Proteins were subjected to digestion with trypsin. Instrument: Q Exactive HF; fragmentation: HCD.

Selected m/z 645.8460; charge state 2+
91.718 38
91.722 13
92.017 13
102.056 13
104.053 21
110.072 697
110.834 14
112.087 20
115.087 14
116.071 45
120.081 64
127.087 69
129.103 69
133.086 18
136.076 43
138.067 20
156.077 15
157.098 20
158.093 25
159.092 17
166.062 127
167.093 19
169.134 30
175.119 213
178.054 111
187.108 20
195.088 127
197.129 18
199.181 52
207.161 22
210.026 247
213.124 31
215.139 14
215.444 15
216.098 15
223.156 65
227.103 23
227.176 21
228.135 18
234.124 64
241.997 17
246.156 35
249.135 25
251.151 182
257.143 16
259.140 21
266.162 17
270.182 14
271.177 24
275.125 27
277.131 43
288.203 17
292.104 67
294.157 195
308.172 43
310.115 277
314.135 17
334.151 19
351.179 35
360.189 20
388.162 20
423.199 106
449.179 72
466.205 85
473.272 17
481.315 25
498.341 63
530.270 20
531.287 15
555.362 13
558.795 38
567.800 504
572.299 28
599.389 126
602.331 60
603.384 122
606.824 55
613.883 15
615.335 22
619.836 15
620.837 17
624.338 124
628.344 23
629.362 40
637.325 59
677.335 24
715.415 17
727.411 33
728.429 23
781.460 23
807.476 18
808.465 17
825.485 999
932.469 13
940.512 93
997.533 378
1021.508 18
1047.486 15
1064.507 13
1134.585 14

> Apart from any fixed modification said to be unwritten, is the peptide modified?
Yes. To report: carbamylation on the N-terminus.

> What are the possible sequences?
[+43.0058]-IHGDPETPILR 90%

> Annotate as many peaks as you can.
ion	m/z
imm. E	102.056
imm. H	110.072
imm. R-NH3	112.087
a1+	129.103
b1+	157.098
y1-NH3+	158.093
HG-CO internal	167.093
y1+	175.119
HG internal	195.088
IL-CO internal	199.181
PE internal	227.103
IL internal	227.176
a2+	266.162
y2-NH3+	271.177
y2+	288.203
b2+	294.157
HGD internal	310.115
b3+	351.179
b4+	466.205
y4-NH3+	481.315
y4+	498.341
b10++	558.795
y10++	567.800
y5+	599.389
y6+	728.429
y7-H2O+	807.476
y7-NH3+	808.465
y7+	825.485
y8+	940.512
y9+	997.533
y10+	1134.585